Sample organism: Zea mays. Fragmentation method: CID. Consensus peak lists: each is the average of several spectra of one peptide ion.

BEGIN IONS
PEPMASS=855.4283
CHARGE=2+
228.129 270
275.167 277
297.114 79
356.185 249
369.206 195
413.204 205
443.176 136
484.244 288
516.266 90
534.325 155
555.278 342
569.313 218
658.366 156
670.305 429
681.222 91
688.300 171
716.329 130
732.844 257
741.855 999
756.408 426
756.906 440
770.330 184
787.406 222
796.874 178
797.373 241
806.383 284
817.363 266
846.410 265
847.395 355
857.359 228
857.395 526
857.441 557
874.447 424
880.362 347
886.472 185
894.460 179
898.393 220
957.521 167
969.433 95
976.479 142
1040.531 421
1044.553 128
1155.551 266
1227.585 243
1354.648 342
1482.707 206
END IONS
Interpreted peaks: 534.325 [y_4] | 1040.531 [y_8] | 1155.551 [y_9] | 1354.648 [y_12] | 1482.707 [y_13] | 741.855 [y_13^2+] | 228.129 [b_2] | 356.185 [b_3] | 413.204 [b_4] | 484.244 [b_5] | 555.278 [b_6] | 670.305 [b_7] | 817.363 [b_8] | 732.844 [y_13-18^2+] | 796.874 [y_14-18^2+] | 797.373 [y_14-17^2+] | 846.410 [precursor-18^2+]
Top candidate: VQQGAADFEETLFVR (very high)
Modified residues: none | Formula: C76H116N20O25 | Calculated mass: 1708.8420 Da | Share of listed intensity explained: 44% | Bond coverage: 8 of 14